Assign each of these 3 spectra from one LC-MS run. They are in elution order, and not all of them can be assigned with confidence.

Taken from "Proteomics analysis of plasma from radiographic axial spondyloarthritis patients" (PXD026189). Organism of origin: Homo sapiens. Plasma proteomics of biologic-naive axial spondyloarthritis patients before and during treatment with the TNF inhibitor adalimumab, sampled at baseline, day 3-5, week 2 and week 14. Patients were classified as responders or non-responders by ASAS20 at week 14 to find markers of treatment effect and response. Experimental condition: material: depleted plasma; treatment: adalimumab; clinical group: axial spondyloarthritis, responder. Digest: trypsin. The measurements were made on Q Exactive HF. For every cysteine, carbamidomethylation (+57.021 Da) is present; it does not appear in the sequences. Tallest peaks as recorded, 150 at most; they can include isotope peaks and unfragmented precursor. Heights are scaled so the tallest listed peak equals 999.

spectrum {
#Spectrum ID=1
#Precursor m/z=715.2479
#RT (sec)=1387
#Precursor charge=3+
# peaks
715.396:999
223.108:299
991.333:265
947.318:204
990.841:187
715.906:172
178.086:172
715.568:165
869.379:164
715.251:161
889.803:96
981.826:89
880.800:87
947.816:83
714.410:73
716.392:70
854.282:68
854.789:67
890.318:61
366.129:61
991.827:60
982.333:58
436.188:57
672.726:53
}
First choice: YSDASDCHGEDSQAFCEK, carrying a calcium ion in place of two protons (+37.947 Da) at an undetermined site
P(correct): 40%
Runners-up: something unlisted (60%)
Ion assignments:
y3 +CEK	436.188
y7	869.379
y14++	854.282
y15++ +A	889.803
y16++ +D	947.318
y17++ +S	990.841
b3 +YSD	366.129
y15-H2O++	880.800
y17-H2O++	981.826
a2	223.108
y14++ M+1	854.789
y16++ M+1	947.816
y17-H2O++ M+1	982.333

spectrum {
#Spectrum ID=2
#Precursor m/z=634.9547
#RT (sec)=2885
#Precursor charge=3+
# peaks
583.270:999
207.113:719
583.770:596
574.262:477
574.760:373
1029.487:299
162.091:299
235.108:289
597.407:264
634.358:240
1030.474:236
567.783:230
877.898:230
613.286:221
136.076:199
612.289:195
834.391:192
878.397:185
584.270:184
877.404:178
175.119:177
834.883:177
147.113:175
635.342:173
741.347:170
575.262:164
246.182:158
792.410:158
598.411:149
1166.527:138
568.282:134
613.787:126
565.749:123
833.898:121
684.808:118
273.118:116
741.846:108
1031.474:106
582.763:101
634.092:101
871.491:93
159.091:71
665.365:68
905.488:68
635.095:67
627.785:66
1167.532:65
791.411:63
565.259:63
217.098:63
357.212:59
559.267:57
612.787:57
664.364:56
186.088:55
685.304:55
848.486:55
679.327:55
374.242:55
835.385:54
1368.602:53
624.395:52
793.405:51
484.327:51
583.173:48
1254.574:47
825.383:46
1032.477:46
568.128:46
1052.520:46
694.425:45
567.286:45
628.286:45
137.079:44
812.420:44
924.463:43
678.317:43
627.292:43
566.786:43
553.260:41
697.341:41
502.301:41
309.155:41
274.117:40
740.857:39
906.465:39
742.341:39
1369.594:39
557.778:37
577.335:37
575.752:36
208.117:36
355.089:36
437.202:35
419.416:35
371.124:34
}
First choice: no reliable match

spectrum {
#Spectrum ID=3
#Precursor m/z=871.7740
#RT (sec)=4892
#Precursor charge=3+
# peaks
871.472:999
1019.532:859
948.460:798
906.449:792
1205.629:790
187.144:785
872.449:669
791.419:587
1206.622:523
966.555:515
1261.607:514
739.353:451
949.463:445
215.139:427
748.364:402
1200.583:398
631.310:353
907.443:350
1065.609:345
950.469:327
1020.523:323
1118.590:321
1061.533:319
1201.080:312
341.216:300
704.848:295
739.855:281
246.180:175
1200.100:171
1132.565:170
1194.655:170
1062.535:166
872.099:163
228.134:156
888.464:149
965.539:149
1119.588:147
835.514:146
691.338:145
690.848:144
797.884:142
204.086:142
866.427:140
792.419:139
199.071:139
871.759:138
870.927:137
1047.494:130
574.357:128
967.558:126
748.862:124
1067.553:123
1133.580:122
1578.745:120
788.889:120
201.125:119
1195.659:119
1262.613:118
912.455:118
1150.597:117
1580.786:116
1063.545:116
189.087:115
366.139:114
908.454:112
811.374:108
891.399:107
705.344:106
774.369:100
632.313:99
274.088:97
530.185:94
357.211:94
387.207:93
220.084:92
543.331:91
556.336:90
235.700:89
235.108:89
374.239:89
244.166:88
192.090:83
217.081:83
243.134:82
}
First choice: TILD[Dehydrated]DLRAEDHFSVIDFNQNIR
P(correct): 10%
Runners-up: TILDD[Dehydrated]LRAEDHFSVIDFNQNIR (10%); TILDDLRAED[Dehydrated]HFSVIDFNQNIR (10%); something unlisted (70%)
The fragments leave the site open.
Ion assignments for the leading candidate:
y6	791.419
y7 +D	906.449
y8 +I	1019.532
y9 +V	1118.590
y10 +S	1205.629
y20++	1200.100
b2 +TI	215.139
b11	1261.607
b11++	631.310
b12++ +F	704.848
b13++ +S	748.364
b14++ +V	797.884
b13-H2O++	739.353
b14-H2O++	788.889
a2	187.144
int(NI)	228.134
int(FS)	235.108
b12++ M+1	705.344
b13-H2O++ M+1	739.855
b13++ M+1	748.862
y6 M+1	792.419
y9 M+1	1119.588
y10 M+1	1206.622
b11 M+1	1262.613